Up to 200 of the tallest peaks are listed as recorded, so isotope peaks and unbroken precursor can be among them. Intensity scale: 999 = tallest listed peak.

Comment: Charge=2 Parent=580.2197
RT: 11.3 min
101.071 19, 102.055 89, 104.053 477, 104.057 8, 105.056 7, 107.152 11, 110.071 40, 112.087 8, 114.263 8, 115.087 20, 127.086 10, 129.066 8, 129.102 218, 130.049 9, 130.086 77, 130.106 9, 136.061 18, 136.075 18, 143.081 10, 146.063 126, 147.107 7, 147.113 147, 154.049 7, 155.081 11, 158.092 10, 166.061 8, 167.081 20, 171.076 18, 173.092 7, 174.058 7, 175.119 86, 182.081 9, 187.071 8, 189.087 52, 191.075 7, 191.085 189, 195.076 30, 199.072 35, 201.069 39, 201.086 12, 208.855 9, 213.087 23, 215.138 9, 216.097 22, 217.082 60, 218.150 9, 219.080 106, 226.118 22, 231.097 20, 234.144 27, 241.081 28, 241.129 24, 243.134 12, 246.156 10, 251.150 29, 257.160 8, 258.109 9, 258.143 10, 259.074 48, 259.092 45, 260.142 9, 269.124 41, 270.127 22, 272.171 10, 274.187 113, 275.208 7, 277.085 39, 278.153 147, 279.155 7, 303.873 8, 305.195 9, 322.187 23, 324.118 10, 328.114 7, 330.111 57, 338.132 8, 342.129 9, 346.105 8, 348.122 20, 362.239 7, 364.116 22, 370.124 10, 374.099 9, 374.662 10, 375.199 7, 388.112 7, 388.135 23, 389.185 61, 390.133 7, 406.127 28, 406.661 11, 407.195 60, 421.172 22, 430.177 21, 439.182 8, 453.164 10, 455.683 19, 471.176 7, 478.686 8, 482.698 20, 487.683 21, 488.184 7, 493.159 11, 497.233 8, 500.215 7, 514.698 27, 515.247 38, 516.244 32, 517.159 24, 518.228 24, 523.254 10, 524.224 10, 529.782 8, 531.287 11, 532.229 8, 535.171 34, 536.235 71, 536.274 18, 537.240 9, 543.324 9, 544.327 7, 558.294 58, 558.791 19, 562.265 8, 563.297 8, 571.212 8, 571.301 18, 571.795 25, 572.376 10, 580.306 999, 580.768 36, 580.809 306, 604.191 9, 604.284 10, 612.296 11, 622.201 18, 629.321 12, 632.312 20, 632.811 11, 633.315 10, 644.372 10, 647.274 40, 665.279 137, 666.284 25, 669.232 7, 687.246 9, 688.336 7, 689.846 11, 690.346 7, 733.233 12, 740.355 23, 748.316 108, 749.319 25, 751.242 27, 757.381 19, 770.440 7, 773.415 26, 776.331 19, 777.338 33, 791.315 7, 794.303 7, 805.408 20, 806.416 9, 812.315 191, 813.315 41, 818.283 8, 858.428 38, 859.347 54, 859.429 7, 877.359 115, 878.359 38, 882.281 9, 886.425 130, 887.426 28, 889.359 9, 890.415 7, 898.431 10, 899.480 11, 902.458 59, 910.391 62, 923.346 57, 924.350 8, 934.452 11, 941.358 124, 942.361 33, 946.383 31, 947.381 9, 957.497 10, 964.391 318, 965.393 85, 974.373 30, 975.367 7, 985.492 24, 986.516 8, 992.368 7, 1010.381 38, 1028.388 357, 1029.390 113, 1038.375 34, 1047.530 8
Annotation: 147.113 (y1+ +K), 278.153 (y2+ +M), 407.195 (y3+ +E), 536.235 (y4+ +E), 665.279 (y5+ +E), 812.315 (y6+ +M(+15.99)), 406.661 (y6++), 941.358 (y7+ +E), 1028.388 (y8+ +S), 514.698 (y8++), 219.080 (b2+ +MS), 348.122 (b3+ +E), 882.281 (b7+), 129.102 (y1-H2O+), 130.086 (y1-NH3+), 260.142 (y2-H2O+), 389.185 (y3-H2O+), 518.228 (y4-H2O+), 647.274 (y5-H2O+), 748.316 (y6-CH4SO+), 794.303 (y6-H2O+), 374.662 (y6-CH4SO++), 877.359 (y7-CH4SO+), 923.346 (y7-H2O+), 964.391 (y8-CH4SO+), 1010.381 (y8-H2O+), 482.698 (y8-CH4SO++), 201.069 (b2-H2O+), 330.111 (b3-H2O+), 818.283 (b7-CH4SO+), 191.085 (a2+), 571.212 (prec-H2O++), 189.087 (int(SE-CO)), 199.072 (int(SE-H2O)), 217.082 (int(SE)), 231.097 (int(EE-CO)), 241.081 (int(EE-H2O)), 259.074 (int(EM(+15.99)-H2O)), 259.092 (int(EE)), 277.085 (int(EM(+15.99))), 346.105 (int(SEM(+15.99)-H2O)), 364.116 (int(SEM(+15.99))), 370.124 (int(EEE-H2O)), 388.135 (int(EEE)), 390.133 (int(EEM)), 406.127 (int(EM(+15.99)E)), 493.159 (int(SEM(+15.99)E)), 535.171 (int(EM(+15.99)EE)), 102.055 (imm(E)), 104.053 (imm(M)), 105.056 (imm(M) iso1), 130.106 (y1-H2O+ iso1), 279.155 (y2+ iso1), 537.240 (y4+ iso1), 666.284 (y5+ iso1), 749.319 (y6-CH4SO+ iso1), 813.315 (y6+ iso1), 878.359 (y7-CH4SO+ iso1), 924.350 (y7-H2O+ iso1), 942.361 (y7+ iso1), 965.393 (y8-CH4SO+ iso1), 1029.390 (y8+ iso1)
Top hit: MSEM(+15.99)EEEMK
Estimated confidence: very high, 99%
PTMs: oxidation on M4; Molecular formula: C44H74N10O20S3; Mass error: +0.5 ppm; Explained intensity: 53%; Bond coverage: 8 of 8; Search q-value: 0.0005; Protein match: Protein phosphatase 1 regulatory subunit 12B (PPP1R12B, O60237); Residues: 946-954

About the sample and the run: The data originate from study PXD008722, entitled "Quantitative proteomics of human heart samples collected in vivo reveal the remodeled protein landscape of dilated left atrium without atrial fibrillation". Sample source (organism): Homo sapiens. Sample conditions: material: right atrium biopsy; clinical group: mitral valve regurgitation; fraction: 5. The digesting enzyme was trypsin. The measurements used Q Exactive as the mass spectrometer and HCD for fragmentation.